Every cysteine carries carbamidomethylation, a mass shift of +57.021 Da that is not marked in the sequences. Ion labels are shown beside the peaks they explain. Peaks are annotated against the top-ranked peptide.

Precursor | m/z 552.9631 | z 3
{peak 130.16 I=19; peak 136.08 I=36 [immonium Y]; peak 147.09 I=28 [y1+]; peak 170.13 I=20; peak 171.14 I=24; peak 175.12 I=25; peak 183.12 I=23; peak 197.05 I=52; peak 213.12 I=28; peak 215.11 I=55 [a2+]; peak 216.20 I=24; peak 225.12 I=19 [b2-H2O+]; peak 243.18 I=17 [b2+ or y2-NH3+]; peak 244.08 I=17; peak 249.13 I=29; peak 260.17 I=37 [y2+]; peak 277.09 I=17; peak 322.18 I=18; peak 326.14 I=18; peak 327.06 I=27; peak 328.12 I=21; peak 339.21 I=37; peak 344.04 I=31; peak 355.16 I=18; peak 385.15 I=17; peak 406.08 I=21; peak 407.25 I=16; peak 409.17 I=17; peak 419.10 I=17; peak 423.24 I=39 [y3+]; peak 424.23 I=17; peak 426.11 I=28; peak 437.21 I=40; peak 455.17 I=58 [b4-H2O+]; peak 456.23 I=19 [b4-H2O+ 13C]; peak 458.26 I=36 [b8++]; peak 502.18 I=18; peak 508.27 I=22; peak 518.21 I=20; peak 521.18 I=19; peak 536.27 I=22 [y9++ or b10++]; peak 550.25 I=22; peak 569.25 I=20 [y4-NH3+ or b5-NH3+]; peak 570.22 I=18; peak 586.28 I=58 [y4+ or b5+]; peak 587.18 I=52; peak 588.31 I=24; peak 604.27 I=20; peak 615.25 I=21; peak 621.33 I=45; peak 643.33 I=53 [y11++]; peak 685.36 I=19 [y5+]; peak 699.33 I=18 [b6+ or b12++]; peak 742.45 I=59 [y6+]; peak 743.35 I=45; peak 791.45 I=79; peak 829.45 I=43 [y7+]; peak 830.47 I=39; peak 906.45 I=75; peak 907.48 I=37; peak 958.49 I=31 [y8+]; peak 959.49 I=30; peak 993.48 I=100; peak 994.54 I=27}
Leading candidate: EIETILESGVYYLK (firm, 99%)
Modifications: none; Molecular formula: C77H121N15O25; Monoisotopic mass: 1655.8658 Da; Mass error: +1.0 ppm; Share of listed intensity explained: 33%; Bonds covered: 8 of 13; From protein: Na-Ca exchanger/integrin-beta4 (Tery_0599, Q118N1); Position in protein: 979-992; Organism: Trichodesmium erythraeum

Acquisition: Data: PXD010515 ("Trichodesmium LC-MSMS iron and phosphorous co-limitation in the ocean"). In terms of species, the sample is from Trichodesmium erythraeum IMS101. Proteins were cut into peptides with trypsin. Data were collected on Orbitrap Fusion. The fragment scans are low resolution (about ±0.5 m/z).